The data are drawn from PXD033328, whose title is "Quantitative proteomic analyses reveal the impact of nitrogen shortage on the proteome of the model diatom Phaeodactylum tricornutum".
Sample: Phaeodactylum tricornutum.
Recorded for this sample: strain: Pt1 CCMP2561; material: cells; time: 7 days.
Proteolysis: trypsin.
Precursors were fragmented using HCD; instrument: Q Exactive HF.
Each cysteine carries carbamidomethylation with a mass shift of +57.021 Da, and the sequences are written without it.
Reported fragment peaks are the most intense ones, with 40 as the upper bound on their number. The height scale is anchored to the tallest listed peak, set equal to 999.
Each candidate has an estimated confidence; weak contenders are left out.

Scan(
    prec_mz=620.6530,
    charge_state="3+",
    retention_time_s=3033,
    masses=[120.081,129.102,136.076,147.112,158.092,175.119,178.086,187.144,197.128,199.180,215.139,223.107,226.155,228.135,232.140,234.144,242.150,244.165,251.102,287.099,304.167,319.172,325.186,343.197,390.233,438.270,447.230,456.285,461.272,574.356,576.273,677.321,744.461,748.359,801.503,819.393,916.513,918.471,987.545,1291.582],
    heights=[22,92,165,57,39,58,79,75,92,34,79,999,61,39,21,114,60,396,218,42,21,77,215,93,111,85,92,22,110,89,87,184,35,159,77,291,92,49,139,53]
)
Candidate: GAITIIGGGDSVAATEQSGR (99%)
Molecular formula: C76H130N24O30
Explained intensity: 35%
Bonds covered: 13 of 19
Protein: Phosphoglycerate kinase (PGK1, Q9M7P7)
Organism: Phaeodactylum tricornutum
Peak annotations: y1-17 at 158.092 | y1 at 175.119 | int. IGG at 228.135 | y2 at 232.140 | b3 at 242.150 | int. GGGD at 287.099 | y3 at 319.172 | b4-18 at 325.186 | b4 at 343.197 | b5-18 at 438.270 | y4 at 447.230 | b5 at 456.285 | y5 at 576.273 | y6 at 677.321 | y7 at 748.359 | y8 at 819.393 | y9 at 918.471 | y14 at 1291.582
Likely co-fragmented peptide: SYADGGLLAGVSK, charge 2, m/z 619.32; its peaks: y1 at 147.112 | y2 at 234.144 | b2 at 251.102 | y4 at 390.233 | y5 at 461.272 | y6 at 574.356 | y8 at 744.461 | y10 at 916.513 | y11 at 987.545